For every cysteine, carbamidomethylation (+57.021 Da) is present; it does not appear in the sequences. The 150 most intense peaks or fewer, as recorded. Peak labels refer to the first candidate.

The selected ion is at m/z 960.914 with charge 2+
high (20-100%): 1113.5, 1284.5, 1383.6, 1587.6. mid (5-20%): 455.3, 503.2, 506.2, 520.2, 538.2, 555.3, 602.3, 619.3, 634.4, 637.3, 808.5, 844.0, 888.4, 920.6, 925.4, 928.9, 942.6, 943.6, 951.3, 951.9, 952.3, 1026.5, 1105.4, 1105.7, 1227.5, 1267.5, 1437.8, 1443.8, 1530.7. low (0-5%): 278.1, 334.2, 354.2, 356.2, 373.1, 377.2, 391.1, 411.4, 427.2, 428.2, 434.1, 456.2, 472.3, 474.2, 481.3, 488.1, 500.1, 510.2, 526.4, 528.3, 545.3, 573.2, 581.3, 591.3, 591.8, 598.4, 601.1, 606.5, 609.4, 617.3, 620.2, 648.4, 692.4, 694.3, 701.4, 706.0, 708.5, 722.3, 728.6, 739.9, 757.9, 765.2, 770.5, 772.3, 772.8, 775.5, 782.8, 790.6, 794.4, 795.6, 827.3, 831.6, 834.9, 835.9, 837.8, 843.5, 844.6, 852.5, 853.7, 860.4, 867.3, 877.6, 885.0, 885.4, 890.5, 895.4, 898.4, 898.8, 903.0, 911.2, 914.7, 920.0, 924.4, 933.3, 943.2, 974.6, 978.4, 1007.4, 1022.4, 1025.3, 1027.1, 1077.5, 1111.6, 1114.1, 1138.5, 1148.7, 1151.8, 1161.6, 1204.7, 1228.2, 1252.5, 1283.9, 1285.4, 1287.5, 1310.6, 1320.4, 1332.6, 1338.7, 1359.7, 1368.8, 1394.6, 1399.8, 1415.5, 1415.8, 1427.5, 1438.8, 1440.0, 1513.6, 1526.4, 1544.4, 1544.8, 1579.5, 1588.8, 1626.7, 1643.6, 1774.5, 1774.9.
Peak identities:
mz,ion
278.1,y2 +MK
377.2,y3 +V
506.2,y4 +E
925.4,y7 +CMQ
1026.5,y8 +T
1113.5,y9 +S
1227.5,y10 +N
1284.5,y11 +G
1383.6,y12 +V
1530.7,y13 +F
1587.6,y14 +G
844.0,y15²⁺ +V
334.2,b3 +M(+15.99)SV
391.1,b4 +G
538.2,b5 +F
637.3,b6 +V
694.3,b7 +G
808.5,b8 +N
895.4,b9 +S
1287.5,b12 +TCM
1544.8,b14 +QE
1774.9,b16 +VM
1267.5,y11-NH3
373.1,b4-H2O
520.2,b5-H2O
619.3,b6-H2O
978.4,b10-H2O
1138.5,b11-H2O
1626.7,b15-NH3
510.2,a5
609.4,a6
951.9,p-H2O²⁺
620.2,b6-H2O M+1
1285.4,y11 M+1
1588.8,y14 M+1
Match: M(+15.99)SVGFVGNSTCMQEVMK (0.99)
Share of listed intensity explained: 51% | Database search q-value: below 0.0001 | Protein: Tubulin beta chain (AB1Y20_017921, A0AB34JNV9) | Precursor neutral mass: 1919.813 Da | Order taken from the database: M1-S2, C11-M12

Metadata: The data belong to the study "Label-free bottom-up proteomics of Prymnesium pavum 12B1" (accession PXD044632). The material is from Prymnesium parvum. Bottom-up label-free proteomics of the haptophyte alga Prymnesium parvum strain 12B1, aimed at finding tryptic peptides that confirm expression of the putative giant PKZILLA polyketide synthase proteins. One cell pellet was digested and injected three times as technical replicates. Conditions of this sample: strain: 12B1; material: lyophilized cell pellet; extract: tryptic peptides (urea/SDS lysate). Protein digestion was performed with trypsin. How were the spectra acquired? On Orbitrap Fusion, using CID. Fragment m/z values are accurate only to about 0.5.